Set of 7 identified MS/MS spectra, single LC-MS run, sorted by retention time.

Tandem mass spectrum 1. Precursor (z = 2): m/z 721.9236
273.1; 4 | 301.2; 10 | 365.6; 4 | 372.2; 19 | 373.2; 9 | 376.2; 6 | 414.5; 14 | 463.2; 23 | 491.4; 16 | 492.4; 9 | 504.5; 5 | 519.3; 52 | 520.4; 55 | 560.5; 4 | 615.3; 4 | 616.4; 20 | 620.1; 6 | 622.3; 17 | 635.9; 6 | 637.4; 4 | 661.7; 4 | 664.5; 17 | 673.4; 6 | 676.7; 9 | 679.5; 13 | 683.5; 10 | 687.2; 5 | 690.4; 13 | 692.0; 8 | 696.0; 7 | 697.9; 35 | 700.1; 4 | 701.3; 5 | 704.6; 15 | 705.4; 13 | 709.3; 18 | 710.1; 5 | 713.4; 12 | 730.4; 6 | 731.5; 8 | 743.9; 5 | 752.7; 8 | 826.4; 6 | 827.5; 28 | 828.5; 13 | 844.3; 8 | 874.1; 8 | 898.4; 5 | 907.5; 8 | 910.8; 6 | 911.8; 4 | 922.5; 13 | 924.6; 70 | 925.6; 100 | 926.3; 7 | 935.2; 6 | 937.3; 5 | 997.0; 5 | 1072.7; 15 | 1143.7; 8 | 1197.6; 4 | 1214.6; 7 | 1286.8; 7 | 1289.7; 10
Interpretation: [+229.1629]-AAFPPPEQK[+229.1629] (0.99)
Molecular formula: C62[13C]8H109N13[15N]2O17 | Error: -0.6 ppm | Intensity explained: 32% | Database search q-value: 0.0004 | Neutral mass: 1441.833 Da
Fragment assignments: a1 273.1, b1 301.2, b2 372.2, y1 376.2, y5 2+ 414.5, a3 491.4, y2 504.5, b3 519.3, y3-H2O 615.3, b4 616.4, y4 730.4, y5 827.5, y5 13C 828.5, y6-NH3 907.5, y6 924.6

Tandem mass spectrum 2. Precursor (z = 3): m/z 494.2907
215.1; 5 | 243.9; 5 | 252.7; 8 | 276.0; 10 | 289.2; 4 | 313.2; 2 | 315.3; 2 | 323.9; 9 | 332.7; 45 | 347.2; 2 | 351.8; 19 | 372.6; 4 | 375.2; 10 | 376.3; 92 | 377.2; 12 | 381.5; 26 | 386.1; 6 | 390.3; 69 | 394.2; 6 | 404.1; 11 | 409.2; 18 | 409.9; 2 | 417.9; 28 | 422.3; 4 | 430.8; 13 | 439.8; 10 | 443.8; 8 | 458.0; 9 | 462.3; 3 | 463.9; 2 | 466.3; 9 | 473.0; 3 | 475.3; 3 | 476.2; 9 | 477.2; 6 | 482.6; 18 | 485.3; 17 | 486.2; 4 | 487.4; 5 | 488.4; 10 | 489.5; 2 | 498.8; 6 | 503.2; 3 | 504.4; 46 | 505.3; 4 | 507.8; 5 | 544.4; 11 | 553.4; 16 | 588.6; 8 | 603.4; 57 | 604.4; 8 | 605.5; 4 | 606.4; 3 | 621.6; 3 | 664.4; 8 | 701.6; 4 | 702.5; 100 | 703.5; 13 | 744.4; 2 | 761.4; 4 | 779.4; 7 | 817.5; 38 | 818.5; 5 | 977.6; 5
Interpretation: [+229.1629]-FLLVDC[+57.0215]QK[+229.1629] (0.99)
Molecular formula: C62[13C]8H115N13[15N]2O17S | Error: -1.5 ppm | Intensity explained: 66% | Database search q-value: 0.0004 | Neutral mass: 1479.850 Da
Fragment assignments: y2 2+ 252.7, y3 2+ 332.7, b4 2+ 351.8, y1 376.3, y4 2+ 390.3, b5 2+ 409.2, y5-H2O 2+ 430.8, y5 2+ 439.8, a2 462.3, prec-H2O 3+ 488.4, y2 504.4, y2 13C 505.3, b3 603.4, b3 13C 604.4, y3 664.4, b4 702.5, b4 13C 703.5, y4-H2O 761.4, y4 779.4, b5 817.5, b5 13C 818.5, b6 977.6

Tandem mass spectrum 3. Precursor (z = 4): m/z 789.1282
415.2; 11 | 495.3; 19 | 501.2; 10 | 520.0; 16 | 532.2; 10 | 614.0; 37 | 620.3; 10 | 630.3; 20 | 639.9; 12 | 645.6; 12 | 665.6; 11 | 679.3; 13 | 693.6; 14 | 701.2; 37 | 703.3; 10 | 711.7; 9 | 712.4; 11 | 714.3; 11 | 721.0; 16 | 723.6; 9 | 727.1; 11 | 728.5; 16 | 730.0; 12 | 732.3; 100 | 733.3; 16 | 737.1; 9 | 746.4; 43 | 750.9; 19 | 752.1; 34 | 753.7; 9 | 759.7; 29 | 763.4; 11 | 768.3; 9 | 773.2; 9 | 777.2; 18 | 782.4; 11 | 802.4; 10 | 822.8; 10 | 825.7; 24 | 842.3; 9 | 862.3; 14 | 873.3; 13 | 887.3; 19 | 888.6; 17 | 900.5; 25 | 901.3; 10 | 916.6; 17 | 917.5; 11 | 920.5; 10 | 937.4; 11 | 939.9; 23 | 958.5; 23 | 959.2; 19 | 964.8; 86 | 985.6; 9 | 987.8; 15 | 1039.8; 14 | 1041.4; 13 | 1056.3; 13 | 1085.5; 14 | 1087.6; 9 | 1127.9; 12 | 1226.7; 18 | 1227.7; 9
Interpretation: [+229.1629]-M[+15.9949]GQAVPAPTGAPPGGQPDYSAAWAEYYR (0.90)
Molecular formula: C139[13C]4H206N35[15N]O43S | Error: -0.9 ppm | Intensity explained: 41% | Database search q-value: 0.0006 | Neutral mass: 3152.484 Da
Fragment assignments: y3 501.2, b11 2+ 614.0, y4 630.3, y5 701.2, b5-H2O 714.3, b5 732.3, b5 13C 733.3, y12 2+ 746.4, y6 887.3, b7 900.5, b7 13C 901.3, y7 958.5, y17 2+ 964.8, b11 1226.7, b11 13C 1227.7

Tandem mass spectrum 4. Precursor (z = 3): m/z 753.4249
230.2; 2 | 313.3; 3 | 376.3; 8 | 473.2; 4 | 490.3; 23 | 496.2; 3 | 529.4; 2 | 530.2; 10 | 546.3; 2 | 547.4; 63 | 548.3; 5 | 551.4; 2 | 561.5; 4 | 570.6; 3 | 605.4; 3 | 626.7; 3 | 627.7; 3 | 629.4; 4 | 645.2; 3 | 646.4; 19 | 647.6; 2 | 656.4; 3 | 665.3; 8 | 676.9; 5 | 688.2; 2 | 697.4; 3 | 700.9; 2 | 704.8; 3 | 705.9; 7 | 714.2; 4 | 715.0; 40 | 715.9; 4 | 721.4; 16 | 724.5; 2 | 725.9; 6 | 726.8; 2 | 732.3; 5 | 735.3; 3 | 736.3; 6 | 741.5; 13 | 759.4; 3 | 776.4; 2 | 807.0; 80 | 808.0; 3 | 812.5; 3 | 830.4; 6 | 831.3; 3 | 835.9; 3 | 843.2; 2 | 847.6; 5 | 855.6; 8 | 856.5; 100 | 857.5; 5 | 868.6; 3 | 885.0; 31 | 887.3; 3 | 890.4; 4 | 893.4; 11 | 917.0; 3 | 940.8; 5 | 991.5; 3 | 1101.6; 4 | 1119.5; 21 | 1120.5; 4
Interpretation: [+229.1629]-VSEESETQPLVALVGNK[+229.1629] (0.99)
Molecular formula: C93[13C]8H170N22[15N]2O33 | Error: -1.9 ppm | Intensity explained: 72% | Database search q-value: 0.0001 | Neutral mass: 2257.253 Da
Fragment assignments: y1 376.3, y2 490.3, y3-H2O 529.4, y3-NH3 530.2, y3 547.4, y3 13C 548.3, y4-NH3 629.4, y4 646.4, b10 2+ 665.3, b11 2+ 715.0, b12-H2O 2+ or y5-H2O 741.5, b13 2+ 807.0, y6-H2O 812.5, b14 2+ 856.5, b15 2+ 885.0, b6 890.4, b7 991.5, b8-H2O 1101.6, b8 1119.5, b8 13C 1120.5

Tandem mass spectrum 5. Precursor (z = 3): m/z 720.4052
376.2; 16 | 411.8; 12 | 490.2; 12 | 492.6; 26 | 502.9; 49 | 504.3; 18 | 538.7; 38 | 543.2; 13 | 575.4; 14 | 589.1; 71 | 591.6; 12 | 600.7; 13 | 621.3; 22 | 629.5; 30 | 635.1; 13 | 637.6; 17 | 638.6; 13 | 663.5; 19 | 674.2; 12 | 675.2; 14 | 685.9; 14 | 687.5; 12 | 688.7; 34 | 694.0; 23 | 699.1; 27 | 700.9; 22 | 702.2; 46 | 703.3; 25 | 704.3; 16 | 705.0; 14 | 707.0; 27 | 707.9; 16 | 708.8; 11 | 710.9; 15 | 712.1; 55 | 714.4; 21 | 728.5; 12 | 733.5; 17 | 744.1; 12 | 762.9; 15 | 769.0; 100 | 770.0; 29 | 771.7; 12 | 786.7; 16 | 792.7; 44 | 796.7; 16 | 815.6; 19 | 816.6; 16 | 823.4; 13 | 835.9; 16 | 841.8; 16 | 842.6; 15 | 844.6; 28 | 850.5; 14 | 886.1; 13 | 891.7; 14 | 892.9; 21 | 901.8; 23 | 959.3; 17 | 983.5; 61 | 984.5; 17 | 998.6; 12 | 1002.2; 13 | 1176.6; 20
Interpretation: [+229.1629]-VLSAVAAYATPASPASLGQR (0.90)
Molecular formula: C93[13C]4H160N25[15N]O29 | Error: -0.5 ppm | Intensity explained: 24% | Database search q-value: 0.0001 | Neutral mass: 2158.194 Da
Fragment assignments: y10 2+ 492.6, b8 2+ 502.9, y11 2+ or y5-NH3 543.2, b10 2+ 589.1, b11 2+ 637.6, prec-H2O 3+ 714.4, y7 728.5, y8 815.6, b7-H2O 823.4, y10 983.5, y10 13C 984.5, b10 1176.6

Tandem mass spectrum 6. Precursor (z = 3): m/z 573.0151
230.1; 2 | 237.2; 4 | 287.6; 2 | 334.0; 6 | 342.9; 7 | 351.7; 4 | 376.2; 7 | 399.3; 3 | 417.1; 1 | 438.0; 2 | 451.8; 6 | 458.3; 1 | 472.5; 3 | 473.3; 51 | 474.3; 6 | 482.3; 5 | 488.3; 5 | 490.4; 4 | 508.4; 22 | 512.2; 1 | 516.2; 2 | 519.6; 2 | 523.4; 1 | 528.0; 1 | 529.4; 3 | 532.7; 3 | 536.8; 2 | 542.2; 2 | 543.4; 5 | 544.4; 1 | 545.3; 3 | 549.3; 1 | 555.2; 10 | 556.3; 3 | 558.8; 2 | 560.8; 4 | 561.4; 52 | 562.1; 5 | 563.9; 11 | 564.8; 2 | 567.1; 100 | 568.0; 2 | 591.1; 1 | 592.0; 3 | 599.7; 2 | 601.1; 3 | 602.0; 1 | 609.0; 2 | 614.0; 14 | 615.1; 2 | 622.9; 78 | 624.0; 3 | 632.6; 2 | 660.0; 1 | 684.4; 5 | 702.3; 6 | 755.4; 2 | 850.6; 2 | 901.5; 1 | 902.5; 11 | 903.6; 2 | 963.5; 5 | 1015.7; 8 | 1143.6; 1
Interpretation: [+229.1629]-SLLPDFLQTPK[+229.1629] (0.99)
Molecular formula: C75[13C]8H135N15[15N]2O21 | Error: +0.4 ppm | Intensity explained: 66% | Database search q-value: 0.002 | Neutral mass: 1716.023 Da
Fragment assignments: y2 2+ 237.2, y4 2+ 351.7, y1 376.2, y5-H2O 2+ 399.3, b6 2+ 451.8, y2 473.3, y2 13C 474.3, b7 2+ 508.4, b3 543.4, b3 13C 544.4, prec-H2O 3+ 567.1, b9-H2O 2+ 614.0, b9 2+ 622.9, y4-H2O 684.4, y4 702.3, b5 755.4, b6 902.5, b6 13C 903.6, b7 1015.7, b8 1143.6

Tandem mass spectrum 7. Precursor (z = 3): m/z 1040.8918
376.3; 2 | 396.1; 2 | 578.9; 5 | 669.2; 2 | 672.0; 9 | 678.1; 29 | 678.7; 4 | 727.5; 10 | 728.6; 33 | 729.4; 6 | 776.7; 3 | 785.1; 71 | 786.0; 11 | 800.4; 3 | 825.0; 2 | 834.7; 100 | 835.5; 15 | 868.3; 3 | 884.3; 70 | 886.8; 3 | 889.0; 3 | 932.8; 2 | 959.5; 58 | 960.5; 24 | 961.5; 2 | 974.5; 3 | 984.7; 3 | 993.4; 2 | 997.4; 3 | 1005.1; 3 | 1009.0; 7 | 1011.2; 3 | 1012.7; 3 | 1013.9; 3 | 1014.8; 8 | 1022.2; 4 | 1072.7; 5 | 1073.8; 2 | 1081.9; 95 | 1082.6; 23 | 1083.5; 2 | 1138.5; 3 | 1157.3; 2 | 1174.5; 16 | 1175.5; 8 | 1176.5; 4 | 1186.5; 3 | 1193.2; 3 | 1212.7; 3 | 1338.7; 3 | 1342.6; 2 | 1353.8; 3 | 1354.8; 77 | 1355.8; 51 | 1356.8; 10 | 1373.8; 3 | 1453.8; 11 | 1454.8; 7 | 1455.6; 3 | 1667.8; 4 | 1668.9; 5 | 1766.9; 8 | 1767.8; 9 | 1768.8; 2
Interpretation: [+229.1629]-YELC[+57.0215]DTYPALLVVPANIPDEELK[+229.1629] (0.99)
Molecular formula: C137[13C]8H228N28[15N]2O43S | Error: +0.9 ppm | Intensity explained: 79% | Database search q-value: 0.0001 | Neutral mass: 3119.654 Da
Fragment assignments: y1 376.3, b9 2+ 672.0, y10 2+ 678.1, y11 2+ 727.5, b10 2+ 728.6, b11 2+ 785.1, b12 2+ 834.7, b13 2+ 884.3, y6 959.5, y6 13C 960.5, b6-H2O 993.4, b17 2+ 1081.9, b7 1174.5, b7 13C 1175.5, y8 1186.5, b9 1342.6, y10 1354.8, y10 13C 1355.8, y11 1453.8, y11 13C 1454.8, b12 1667.8, b13 1766.9, b13 13C 1767.8

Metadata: Species sampled: Homo sapiens. The sample: fraction: 5. Proteins were digested with trypsin. These are CID spectra acquired on Orbitrap Fusion Lumos. Fragment tolerance: 0.5 m/z.